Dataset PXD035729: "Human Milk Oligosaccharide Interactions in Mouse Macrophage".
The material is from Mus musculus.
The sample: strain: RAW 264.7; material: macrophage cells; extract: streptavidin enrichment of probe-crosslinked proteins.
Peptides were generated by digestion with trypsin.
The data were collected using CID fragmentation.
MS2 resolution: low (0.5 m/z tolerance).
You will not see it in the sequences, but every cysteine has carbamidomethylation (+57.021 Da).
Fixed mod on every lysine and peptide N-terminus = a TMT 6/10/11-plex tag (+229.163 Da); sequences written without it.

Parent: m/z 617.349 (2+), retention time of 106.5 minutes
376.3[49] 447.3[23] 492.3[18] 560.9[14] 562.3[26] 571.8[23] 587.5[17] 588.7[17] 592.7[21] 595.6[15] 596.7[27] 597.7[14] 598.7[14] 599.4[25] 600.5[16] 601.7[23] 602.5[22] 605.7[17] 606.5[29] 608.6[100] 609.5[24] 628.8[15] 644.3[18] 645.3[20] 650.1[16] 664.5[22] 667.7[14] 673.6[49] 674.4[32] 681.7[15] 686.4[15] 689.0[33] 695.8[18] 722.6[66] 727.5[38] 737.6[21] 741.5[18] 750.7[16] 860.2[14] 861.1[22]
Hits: no peptide assigned